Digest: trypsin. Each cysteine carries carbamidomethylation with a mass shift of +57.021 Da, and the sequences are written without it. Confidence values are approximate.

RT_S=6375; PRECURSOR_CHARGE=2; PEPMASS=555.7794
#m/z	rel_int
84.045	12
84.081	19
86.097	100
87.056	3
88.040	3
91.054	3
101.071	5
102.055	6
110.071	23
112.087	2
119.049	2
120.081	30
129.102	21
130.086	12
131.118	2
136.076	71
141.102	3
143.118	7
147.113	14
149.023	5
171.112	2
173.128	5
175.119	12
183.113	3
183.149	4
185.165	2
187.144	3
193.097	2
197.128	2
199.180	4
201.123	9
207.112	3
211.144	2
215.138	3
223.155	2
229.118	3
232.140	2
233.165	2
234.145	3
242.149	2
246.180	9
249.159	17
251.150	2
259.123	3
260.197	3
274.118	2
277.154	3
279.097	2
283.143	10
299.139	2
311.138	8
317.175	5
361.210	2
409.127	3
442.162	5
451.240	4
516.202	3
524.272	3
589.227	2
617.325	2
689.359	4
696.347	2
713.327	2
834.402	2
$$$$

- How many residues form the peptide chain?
  Peptide length = 8 residues.

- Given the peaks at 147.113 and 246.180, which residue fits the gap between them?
  A gap of 99.067 fits valine (V), residue mass 99.068.

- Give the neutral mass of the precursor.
  The m/z less the proton mass (1.00728), all multiplied by 2, is 1109.544 Da.

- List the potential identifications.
  LYFYYDVK
Confidence: 0.98
Other candidates: none

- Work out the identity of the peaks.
  86.097: imm(L/I), 136.076: imm(Y), 120.081: imm(F), 129.102: y_1-18, 84.081: imm(K-17), 249.159: a_2, 147.113: y_1, 130.086: y_1-17, 283.143: internal YF-28, 246.180: y_2, 311.138: internal YF, 442.162: internal YYD, 88.040: imm(D), 277.154: b_2, 524.272: y_4, 361.210: y_3, 589.227: internal FYYD, 279.097: internal YD, 834.402: y_6